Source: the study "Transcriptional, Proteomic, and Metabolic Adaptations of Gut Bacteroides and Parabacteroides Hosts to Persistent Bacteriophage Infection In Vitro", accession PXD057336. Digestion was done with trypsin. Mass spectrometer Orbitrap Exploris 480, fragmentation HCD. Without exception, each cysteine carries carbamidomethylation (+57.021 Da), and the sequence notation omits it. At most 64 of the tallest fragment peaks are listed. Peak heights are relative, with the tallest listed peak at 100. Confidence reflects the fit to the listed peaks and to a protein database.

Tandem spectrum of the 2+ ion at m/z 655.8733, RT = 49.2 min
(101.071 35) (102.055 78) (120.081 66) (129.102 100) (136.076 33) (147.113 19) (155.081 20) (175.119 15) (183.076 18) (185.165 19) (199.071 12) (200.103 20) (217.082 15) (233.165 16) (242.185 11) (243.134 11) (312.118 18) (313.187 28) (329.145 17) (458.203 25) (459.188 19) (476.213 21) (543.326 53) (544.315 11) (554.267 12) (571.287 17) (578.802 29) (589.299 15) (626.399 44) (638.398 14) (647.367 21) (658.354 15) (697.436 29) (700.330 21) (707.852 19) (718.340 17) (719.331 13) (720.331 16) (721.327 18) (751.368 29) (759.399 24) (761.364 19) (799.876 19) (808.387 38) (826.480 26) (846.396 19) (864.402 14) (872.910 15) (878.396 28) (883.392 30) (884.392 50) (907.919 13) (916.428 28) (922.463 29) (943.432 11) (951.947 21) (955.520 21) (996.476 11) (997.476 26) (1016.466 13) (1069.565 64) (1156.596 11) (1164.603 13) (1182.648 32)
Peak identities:
| m/z | ion |
|---|---|
| 102.055 | imm. E |
| 175.119 | y(1) |
| 242.185 | b(2) |
| 626.399 | y(6) |
| 647.367 | p-NH3(2+) |
| 697.436 | y(7) |
| 826.480 | y(8) |
| 955.520 | y(9) |
| 1069.565 | y(10) |
| 1182.648 | y(11) |
Call: KLNEEAPGILAR
Confidence: confident, 99%
Theoretical neutral mass: 1309.7354 Da
Mass error: -2.6 ppm
Explained intensity: 22%
Cleavages seen: 7 of 11
Protein match: dTDP-4-dehydrorhamnose reductase (rfbD, A0A415N846)
Protein's organism: Bacteroides intestinalis
Observed mass: 1309.732 Da
Stretches of unproven order: P7-A11
Further peaks fit a co-eluting peptide: QAEFIEASENSSYNKYTDGPNKK/4 at m/z 655.81, with y(1) 147.113, b(2) 200.103, b(3) 329.145, b(4) 476.213, y(5) 543.326, b(5) 589.299, y(6) 658.354, b(6) 718.340, y(7) 759.399, y(8) 922.463, y(10) 1164.603